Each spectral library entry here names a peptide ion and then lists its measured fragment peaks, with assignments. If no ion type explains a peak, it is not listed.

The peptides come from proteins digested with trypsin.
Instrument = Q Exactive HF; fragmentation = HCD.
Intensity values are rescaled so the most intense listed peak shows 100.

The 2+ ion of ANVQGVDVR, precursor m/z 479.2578
101.071 7 Q immonium
158.092 13 a2
169.060 25 b2-NH3
175.118 26 y1
186.087 86 b2
228.133 7 int(VQ)
257.160 7 a3
268.128 8 b3-NH3
272.123 3 int(GVD)
274.186 100 y2
285.154 17 b3
328.179 4 y6-H2O^2+
372.186 3 y3-NH3
389.212 7 y3
545.302 40 y5
655.349 6 y6-H2O
656.336 17 y6-NH3
673.361 23 y6
772.428 16 y7
Certainty: 99%

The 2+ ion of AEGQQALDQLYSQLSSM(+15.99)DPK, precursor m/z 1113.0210
101.071 18 Q immonium
129.102 13 y1-H2O
147.112 12 y1
173.091 14 a2
186.086 27 int(GQ)
200.102 10 int(QA)
201.086 44 b2
226.154 14 y2-H2O
240.097 8 b3-H2O
244.164 100 y2
257.123 11 int(QQ)
258.107 10 b3
314.144 17 int(GQQ)
357.175 9 int(LDQ)
368.155 11 b4-H2O
385.179 11 int(GQQA)
386.164 18 b4
496.211 14 b5-H2O
497.197 11 b5-NH3
514.223 16 b5
568.235 8 b6-NH3
585.260 15 b6
593.258 17 y5
616.292 11 y6-CH4SO
680.287 24 y6
698.343 9 b7
793.372 14 y7
944.465 12 y9-CH4SO
1008.462 24 y9
1107.526 12 y10-CH4SO
1171.525 24 y10
1284.602 11 y11
1527.693 12 y13
Certainty: 99%

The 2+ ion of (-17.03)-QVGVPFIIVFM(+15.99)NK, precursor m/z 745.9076
120.081 10 F immonium
129.102 100 y1-H2O
183.113 10 a2
211.108 13 b2
240.134 4 a3
261.156 16 y2
268.128 7 b3
339.202 68 a4
344.193 8 y3-CH4SO
358.212 51 int(PFI)
367.197 18 b4
394.177 4 int(VFM(+15.99))
408.190 16 y3
471.296 22 int(PFII)
491.261 16 y4-CH4SO
555.259 34 y4
562.811 6 y9^2+
570.365 12 int(PFIIV)
590.328 14 y5-CH4SO
654.327 29 y5
703.413 15 y6-CH4SO
717.437 6 int(PFIIVF)
767.411 32 y6
816.495 13 y7-CH4SO
880.495 25 y7
963.568 5 y8-CH4SO
1027.563 10 y8
1060.617 31 y9-CH4SO
1124.615 34 y9
Certainty: 99%

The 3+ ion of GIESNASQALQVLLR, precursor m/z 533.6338
101.071 18 Q immonium
102.055 14 E immonium
143.117 100 a2
158.092 9 y1-NH3
171.112 33 b2
175.118 36 y1
185.164 12 int(VL-CO)
186.087 5 int(NA)
202.081 8 int(SN)
213.159 5 int(VL)
216.097 7 int(SQ)
242.148 7 int(LQ)
271.175 5 y2-NH3
273.118 5 int(SNA)
287.133 5 int(ASQ)
288.202 15 y2
300.153 5 b3
401.286 21 y3
500.353 30 y4
611.386 8 y5-NH3
628.411 46 y5
741.495 24 y6
812.532 25 y7
940.589 9 y8
1027.622 9 y9
Certainty: 99%